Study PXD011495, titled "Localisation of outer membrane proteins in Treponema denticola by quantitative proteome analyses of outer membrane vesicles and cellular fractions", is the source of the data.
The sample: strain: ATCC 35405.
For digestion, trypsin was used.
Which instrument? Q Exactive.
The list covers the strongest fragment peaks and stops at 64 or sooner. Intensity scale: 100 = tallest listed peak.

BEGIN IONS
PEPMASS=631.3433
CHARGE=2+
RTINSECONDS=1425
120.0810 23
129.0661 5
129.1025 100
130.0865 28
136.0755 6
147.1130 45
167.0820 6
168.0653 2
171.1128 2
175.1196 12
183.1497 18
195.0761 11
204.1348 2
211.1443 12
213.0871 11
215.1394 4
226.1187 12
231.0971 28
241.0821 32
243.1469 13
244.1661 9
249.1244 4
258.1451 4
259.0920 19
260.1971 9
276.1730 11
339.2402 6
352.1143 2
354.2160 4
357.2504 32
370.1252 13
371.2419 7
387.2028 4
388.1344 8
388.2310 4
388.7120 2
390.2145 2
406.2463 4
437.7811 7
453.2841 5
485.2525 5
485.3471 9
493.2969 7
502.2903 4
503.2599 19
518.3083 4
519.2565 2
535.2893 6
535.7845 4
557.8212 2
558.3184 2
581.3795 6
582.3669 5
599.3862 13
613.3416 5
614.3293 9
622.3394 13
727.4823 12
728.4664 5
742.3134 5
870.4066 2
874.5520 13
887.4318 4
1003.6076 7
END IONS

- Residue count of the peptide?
  Its length is 10 residues.

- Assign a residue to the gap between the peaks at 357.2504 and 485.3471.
  With a residue mass of 128.0950, lysine (K) matches the gap of 128.0967.

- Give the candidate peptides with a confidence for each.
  {"EEEFKNKPIK": "99%"}

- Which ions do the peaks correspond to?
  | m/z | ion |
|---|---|
| 129.1025 | y1-H2O |
| 147.1130 | y1 |
| 357.2504 | y3 |
| 241.0821 | b2-H2O |
| 130.0865 | y1-NH3 |
| 231.0971 | a2 |
| 120.0810 | immonium F |
| 259.0920 | b2 |
| 183.1497 | int(PI-CO) |
| 370.1252 | b3-H2O |
| 599.3862 | y5 |
| 622.3394 | precursor-H2O²⁺ |
| 874.5520 | y7 |
| 243.1469 | int(KN) |
| 211.1443 | int(PI) |
| 727.4823 | y6 |
| 276.1730 | int(FK) |
| 260.1971 | y2 |
| 485.3471 | y4 |
| 388.1344 | b3 |
| 1003.6076 | y8 |
| 493.2969 | y8-H2O²⁺ |
| 437.7811 | y7²⁺ |
| 371.2419 | int(KNK) |
| 339.2402 | y3-H2O |
| 582.3669 | y5-NH3 |
| 453.2841 | int(NKPI) |
| 518.3083 | int(FKNK) |
| 887.4318 | b7-H2O |
| 558.3184 | y9-NH3²⁺ |
| 519.2565 | int(EFKN) |
| 390.2145 | int(FKN) |
| 557.8212 | y9-H2O²⁺ |